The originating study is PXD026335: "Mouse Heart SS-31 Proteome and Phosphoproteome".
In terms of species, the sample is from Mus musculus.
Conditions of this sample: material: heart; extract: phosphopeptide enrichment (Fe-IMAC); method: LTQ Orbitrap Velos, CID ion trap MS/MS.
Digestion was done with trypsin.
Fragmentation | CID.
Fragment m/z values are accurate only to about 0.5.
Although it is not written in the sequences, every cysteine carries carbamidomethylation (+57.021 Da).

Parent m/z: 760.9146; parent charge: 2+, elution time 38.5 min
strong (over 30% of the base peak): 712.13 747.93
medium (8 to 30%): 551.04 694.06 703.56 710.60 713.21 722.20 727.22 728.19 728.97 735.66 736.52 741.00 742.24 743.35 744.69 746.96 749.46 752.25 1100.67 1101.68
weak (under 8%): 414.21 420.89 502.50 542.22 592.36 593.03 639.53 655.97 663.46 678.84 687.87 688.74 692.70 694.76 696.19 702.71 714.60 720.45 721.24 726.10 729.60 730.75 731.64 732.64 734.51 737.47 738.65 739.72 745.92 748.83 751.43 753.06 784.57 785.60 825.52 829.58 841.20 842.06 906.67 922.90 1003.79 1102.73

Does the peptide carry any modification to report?
Yes - cyclisation to pyroglutamate on the N-terminus and phosphorylation on T3.

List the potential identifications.
(pyro)-QKT(ph)PPPVAPKPAVK
Match confidence: very high, 99%
Competing matches: none found

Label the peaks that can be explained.
y4 = 414.21; y5 = 542.22; y11++ = 551.04; b6-H2O = 694.06; y7 = 710.60; y11 = 1100.67

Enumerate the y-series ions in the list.
y4, y5, y7 and y11.

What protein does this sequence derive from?
Synaptopodin-2 (Synpo2, Q91YE8), residues 742 to 755.

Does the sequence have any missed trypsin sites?
After K2; 1 in total.

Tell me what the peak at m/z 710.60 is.
Ion y7 is the peak at m/z 710.60: the last 7 residues (APKPAVK), charge 1+.